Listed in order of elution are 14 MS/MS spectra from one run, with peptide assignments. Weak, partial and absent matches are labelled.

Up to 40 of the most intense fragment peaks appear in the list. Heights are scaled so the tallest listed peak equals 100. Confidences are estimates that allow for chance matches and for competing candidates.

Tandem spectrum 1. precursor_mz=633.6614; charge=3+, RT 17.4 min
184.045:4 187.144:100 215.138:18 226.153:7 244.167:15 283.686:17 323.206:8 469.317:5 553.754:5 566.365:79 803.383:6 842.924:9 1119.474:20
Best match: TLSTEKDLESNDPPKPK, probability 90%
Ion assignments:
  244.167 y2
  469.317 y4
  566.365 y5
  283.686 y5^2
  842.924 y15^2
  215.138 b2
  226.153 y2-H2O
  187.144 a2
  323.206 internal PPK

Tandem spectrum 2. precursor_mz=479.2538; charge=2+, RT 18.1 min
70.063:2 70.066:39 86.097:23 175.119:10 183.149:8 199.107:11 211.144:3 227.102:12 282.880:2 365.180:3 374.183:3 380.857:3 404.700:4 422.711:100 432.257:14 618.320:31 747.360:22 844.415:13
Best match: LPEADKER, probability 99%
Ion assignments:
  175.119 y1
  432.257 y3
  618.320 y5
  747.360 y6
  374.183 y6^2
  844.415 y7
  422.711 y7^2
  211.144 b2
  365.180 y6-H2O^2
  183.149 a2
  199.107 internal PE-CO
  227.102 internal PE
  70.066 P immonium
  86.097 L/I immonium

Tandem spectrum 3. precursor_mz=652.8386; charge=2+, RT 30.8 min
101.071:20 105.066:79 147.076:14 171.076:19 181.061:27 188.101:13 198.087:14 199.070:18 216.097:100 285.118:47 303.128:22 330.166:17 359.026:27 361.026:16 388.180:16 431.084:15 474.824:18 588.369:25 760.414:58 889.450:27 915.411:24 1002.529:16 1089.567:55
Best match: SQSLEGN[+0.9840]SLQIK, probability 90%
Protein's organism: Xenopus laevis
Ion assignments:
  588.369 y5
  760.414 y7
  889.450 y8
  1002.529 y9
  1089.567 y10
  216.097 b2
  303.128 b3
  198.087 b2-H2O
  199.070 b2-NH3
  285.118 b3-H2O
  188.101 a2
  330.166 internal SLE
  101.071 Q immonium

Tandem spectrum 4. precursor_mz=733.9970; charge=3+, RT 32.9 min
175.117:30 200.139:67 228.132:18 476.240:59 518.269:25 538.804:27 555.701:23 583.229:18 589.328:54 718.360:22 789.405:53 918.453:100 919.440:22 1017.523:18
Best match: ENHVTN[+0.9840]GNNDSVEAELSVDR, probability 55% / EN[+0.9840]HVTNGNNDSVEAELSVDR, probability 10% / ENHVTNGNN[+0.9840]DSVEAELSVDR, probability 10% / ENHVTNGN[+0.9840]NDSVEAELSVDR, probability 10%
Ion assignments, taking the likeliest candidate:
  175.117 y1
  476.240 y4
  589.328 y5
  718.360 y6
  789.405 y7
  918.453 y8
  1017.523 y9
  583.229 b11-H2O^2

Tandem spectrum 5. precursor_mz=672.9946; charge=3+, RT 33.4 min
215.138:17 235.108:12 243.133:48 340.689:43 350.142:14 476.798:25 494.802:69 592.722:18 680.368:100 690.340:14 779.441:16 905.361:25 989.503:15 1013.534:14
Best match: DKEATDGMGVAYVPN[+0.9840]HIAK, probability 50%
Ion assignments:
  680.368 y6
  340.689 y6^2
  779.441 y7
  1013.534 y9
  905.361 b9
  235.108 internal AY
  350.142 internal PN[+0.9840]H

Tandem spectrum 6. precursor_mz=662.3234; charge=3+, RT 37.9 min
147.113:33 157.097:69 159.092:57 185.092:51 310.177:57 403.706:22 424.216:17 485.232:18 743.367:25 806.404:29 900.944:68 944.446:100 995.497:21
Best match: PSWESRPQPNPGEVNYK, probability 90%
Ion assignments:
  147.113 y1
  310.177 y2
  424.216 y3
  806.404 y7
  403.706 y7^2
  743.367 y13^2
  900.944 y15^2
  944.446 y16^2
  185.092 b2
  157.097 a2
  159.092 W immonium

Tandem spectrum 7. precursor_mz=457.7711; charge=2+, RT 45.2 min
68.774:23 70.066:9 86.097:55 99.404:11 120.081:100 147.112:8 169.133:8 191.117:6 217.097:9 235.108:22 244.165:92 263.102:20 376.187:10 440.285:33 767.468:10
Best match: FN[+0.9840]LVPVPK, probability 99%
Protein's organism: Xenopus laevis
Ion assignments:
  147.112 y1
  244.165 y2
  440.285 y4
  767.468 y7
  263.102 b2
  376.187 b3
  235.108 a2
  70.066 P immonium
  86.097 L/I immonium
  120.081 F immonium

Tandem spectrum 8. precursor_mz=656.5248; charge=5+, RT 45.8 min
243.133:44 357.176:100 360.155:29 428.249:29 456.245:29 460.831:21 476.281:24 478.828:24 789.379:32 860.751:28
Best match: IENVPFDVTVLHQSPAMAAQHGMVDN[+0.9840]GSGKK, probability 55%
Ion assignments:
  476.281 y5
  243.133 b2
  357.176 b3
  456.245 b4
  428.249 a4
  360.155 internal PFD

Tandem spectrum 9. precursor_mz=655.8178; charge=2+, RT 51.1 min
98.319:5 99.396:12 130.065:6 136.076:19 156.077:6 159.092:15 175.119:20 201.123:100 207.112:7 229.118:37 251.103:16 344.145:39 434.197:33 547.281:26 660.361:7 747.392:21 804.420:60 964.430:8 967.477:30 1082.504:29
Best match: DLDYGSLIGSDR, probability 99%
Ion assignments:
  175.119 y1
  434.197 y4
  547.281 y5
  660.361 y6
  747.392 y7
  804.420 y8
  967.477 y9
  1082.504 y10
  229.118 b2
  344.145 b3
  201.123 a2
  136.076 Y immonium

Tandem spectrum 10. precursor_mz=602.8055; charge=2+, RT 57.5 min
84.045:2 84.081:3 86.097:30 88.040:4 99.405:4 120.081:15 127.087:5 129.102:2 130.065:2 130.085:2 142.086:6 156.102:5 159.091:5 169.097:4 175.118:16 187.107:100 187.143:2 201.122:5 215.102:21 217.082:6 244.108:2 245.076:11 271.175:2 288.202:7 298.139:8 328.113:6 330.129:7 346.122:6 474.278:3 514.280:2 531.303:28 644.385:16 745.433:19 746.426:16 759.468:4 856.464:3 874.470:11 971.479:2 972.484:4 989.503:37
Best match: DVDETIGWIR isolated at M+1, probability 99%
Ion assignments:
  175.118 y1
  288.202 y2
  474.278 y3
  531.303 y4
  644.385 y5
  745.433 y6
  874.470 y7
  989.503 y8
  215.102 b2
  330.129 b3
  271.175 y2-NH3
  514.280 y4-NH3
  856.464 y7-H2O
  972.484 y8-NH3
  88.040 a1
  187.107 a2
  217.082 internal DE-CO
  244.108 internal GW
  245.076 internal DE
  328.113 internal DET-H2O
  346.122 internal DET
  84.045 E-H2O immonium
  86.097 L/I immonium
  159.091 W immonium

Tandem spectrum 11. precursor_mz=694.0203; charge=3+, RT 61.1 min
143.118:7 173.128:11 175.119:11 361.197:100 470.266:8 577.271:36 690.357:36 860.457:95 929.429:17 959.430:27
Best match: VTEENKEEFIGLLTDWR isolated at M+1, probability 90%
Protein's organism: Xenopus laevis
Ion assignments:
  175.119 y1
  361.197 y2
  577.271 y4
  690.357 y5
  860.457 y7
  959.430 b8
  173.128 a2

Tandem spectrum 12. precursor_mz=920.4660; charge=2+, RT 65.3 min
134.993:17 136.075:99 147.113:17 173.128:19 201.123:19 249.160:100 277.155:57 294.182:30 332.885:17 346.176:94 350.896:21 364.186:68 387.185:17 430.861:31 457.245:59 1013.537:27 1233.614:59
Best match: LYSLEGYGTDAVIYFK isolated at M+1, probability 90%
Ion assignments:
  147.113 y1
  294.182 y2
  457.245 y3
  1013.537 y9
  1233.614 y11
  277.155 b2
  364.186 b3
  346.176 b3-H2O
  249.160 a2
  173.128 internal SL-CO
  201.123 internal SL
  387.185 internal SLEG
  136.075 Y immonium

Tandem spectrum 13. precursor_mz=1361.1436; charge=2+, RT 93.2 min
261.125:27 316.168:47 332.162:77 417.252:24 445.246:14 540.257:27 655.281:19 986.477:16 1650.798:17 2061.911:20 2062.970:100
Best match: IM[+15.9949]AIVDPNNSGMVTFQAFIDFMSR isolated at M+1, probability 60% / IM[+15.9949]AIVDPN[+0.9840]NSGMVTFQAFIDFMSR, probability 15% / IM[+15.9949]AIVDPNN[+0.9840]SGMVTFQAFIDFMSR, probability 10%
The 1 Da shift has two readings: isotope or deamidation.
Ion assignments, taking the likeliest candidate:
  540.257 y4
  655.281 y5
  986.477 y8
  2061.911 y18
  261.125 b2
  332.162 b3
  445.246 b4
  417.252 a4

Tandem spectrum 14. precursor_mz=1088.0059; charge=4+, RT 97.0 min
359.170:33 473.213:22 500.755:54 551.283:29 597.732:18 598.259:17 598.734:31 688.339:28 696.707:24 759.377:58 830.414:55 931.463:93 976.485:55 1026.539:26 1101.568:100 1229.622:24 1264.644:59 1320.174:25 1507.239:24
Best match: AAPFNN[+0.9840]WM[+15.9949]EGAMEDLQDTFIVHTIEEIQGLTAAHEQFK, probability 20% / AAPFN[+0.9840]NWM[+15.9949]EGAMEDLQDTFIVHTIEEIQGLTAAHEQFK, probability 20% / AAPFNNWM[+15.9949]EGAMEDLQ[+0.9840]DTFIVHTIEEIQGLTAAHEQFK, probability 10%
The peaks do not settle the modification site.
Ion assignments, taking the likeliest candidate:
  551.283 y4
  688.339 y5
  759.377 y6
  830.414 y7
  931.463 y8
  1101.568 y10
  1229.622 y11
  976.485 y17^2
  1026.539 y9-H2O
  598.259 b6-H2O
  359.170 internal PFN

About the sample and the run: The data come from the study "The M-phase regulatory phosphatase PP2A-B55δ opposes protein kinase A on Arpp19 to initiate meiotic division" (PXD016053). Source species: Xenopus laevis. Proteins trypsin-digested overnight, desalted on ZipTip C18; nanoLC (50 cm PepMap C18, 98 min gradient) on Q Exactive Plus, full scan 70,000 resolution, HCD Top20 data-dependent MS/MS. Digestion: trypsin. The peptides were measured on Q Exactive Plus.